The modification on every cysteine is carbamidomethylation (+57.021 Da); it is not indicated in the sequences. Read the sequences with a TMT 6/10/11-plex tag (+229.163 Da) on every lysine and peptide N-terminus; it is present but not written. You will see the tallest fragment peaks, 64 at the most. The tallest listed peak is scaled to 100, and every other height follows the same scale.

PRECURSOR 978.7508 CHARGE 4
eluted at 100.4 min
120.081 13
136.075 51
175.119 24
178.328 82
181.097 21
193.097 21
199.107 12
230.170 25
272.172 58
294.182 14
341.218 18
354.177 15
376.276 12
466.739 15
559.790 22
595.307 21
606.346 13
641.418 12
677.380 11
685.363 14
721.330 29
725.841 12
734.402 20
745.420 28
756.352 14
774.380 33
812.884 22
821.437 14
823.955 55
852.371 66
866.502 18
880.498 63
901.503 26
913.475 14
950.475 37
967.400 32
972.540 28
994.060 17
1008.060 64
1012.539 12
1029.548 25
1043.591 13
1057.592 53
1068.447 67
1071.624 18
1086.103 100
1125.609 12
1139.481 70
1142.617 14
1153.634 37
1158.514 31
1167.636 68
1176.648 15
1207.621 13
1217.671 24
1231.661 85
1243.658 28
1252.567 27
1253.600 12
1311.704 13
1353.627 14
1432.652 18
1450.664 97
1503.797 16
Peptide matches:
  FTQAGSEVSALLGRIPSAVGYQPTLATDMGTMQER	0.99
Modified residues: only the fixed ones
Chemical formula: C166[13C]4H276N45[15N]O55S2
Calculated monoisotopic mass: 3910.9760 Da
Intensity explained: 62%
Backbone bonds with an ion: 22 of 34
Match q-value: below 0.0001
Protein's organism: Homo sapiens
Residues whose order the peaks leave open: F1-Q3, V8-A10, L11-R14, P16-S17, G30-E34
Peak labels:
175.12 y1 +R
721.33 y6
852.37 y7 +M
967.40 y8 +D
1068.45 y9 +T
1139.48 y10 +A
1252.57 y11 +L
1353.63 y12 +T
1450.66 y13 +P
725.84 y13++
606.35 b3 +FTQ
677.38 b4 +A
734.40 b5 +G
821.44 b6 +S
950.48 b7 +E
1207.62 b10 +VSA
823.96 b14++
880.50 b15++ +I
972.54 b17++ +PS
1008.06 b18++ +A
1057.59 b19++ +V
1086.10 b20++ +G
1167.64 b21++ +Y
1231.66 b22++ +Q
1432.65 y13-H2O
181.10 internal PT-H2O
199.11 internal PT
120.08 imm F
136.08 imm Y
230.17 tag ion
Probably co-isolated: EAGEASPGDDPQQLWLVLDGIQDPR [z=3] - y2 272.17, y6 685.36, b6 774.38, y8 913.48, y9 1012.54, b10 1158.51, y11 1311.70

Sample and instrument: This sample is of Homo sapiens origin. Protease used: trypsin. Instrument = Orbitrap Fusion Lumos; fragmentation = HCD.